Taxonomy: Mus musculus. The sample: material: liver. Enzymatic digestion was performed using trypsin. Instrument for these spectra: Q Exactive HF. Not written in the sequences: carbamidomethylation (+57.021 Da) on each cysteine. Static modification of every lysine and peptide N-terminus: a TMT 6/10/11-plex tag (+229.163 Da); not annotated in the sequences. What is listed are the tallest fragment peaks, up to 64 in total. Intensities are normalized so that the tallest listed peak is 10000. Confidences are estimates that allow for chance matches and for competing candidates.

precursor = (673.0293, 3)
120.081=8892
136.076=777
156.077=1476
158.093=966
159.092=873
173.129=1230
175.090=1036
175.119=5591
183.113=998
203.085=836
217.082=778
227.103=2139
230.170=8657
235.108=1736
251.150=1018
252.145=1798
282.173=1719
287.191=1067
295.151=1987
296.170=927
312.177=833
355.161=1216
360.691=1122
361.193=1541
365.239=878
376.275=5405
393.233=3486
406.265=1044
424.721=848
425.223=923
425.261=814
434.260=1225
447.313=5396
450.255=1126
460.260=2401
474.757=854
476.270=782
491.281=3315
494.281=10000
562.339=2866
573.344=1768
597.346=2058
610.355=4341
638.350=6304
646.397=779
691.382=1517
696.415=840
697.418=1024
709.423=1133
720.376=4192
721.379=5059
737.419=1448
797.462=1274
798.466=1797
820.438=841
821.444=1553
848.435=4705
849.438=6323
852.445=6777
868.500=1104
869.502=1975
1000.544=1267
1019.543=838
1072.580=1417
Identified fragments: 494.281 b2; 230.170 cleaved tag; 175.119 y1; 848.435 b5; 720.376 b4; 393.233 b1; 597.346 y5; 295.151 y2-NH3; 797.462 y7; 355.161 int. PEQ; 868.500 y8; 158.093 y1-NH3; 365.239 a1; 820.438 a5; 696.415 y6; 312.177 y2; 425.261 y3; 476.270 b2-H2O; 136.076 imm(Y)
Putative peptide: YTPEQVAMATVTALHR
Posterior probability: 0.99
Theoretical neutral mass: 2016.0665 Da
Share of listed intensity explained: 34%
Observed mass: 2016.066 Da
Order not shown by the fragments: P3-E4, V6-M8, T12-A13